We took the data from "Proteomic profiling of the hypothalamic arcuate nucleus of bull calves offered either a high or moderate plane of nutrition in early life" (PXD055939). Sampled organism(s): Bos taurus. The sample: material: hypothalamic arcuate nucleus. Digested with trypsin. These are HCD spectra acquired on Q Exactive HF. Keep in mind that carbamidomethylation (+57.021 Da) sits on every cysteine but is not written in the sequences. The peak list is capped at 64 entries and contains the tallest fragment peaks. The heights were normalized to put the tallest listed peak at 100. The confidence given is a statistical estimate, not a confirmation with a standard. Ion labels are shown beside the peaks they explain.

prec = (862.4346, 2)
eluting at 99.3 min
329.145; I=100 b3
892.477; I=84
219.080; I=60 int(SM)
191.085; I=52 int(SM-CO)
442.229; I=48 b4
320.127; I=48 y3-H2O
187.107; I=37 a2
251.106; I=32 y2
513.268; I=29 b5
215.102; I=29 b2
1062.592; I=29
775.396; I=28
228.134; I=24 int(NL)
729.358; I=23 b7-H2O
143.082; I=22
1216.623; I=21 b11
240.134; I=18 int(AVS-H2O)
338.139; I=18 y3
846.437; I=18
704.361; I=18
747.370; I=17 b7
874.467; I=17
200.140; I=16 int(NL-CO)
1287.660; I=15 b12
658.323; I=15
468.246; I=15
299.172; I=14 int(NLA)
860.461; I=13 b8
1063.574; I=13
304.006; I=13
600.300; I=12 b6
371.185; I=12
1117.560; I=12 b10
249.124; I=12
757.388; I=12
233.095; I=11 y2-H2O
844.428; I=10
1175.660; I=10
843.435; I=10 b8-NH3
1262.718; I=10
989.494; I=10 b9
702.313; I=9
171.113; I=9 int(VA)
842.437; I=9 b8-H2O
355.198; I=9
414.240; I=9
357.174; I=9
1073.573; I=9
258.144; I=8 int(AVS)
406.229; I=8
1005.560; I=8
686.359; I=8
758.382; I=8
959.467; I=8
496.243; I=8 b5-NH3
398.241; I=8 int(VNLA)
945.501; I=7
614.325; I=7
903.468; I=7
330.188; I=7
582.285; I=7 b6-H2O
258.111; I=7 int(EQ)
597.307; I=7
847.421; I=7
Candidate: DVNLASFIEQVAVSMT
Confidence: 0.99
Next best: none
PTMs: none
Bond coverage: 13 of 15
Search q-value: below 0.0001
Taxon: Bos taurus
Measured neutral mass: 1722.855 Da
Order not fixed by the main ion series: D1-V2, M15-T16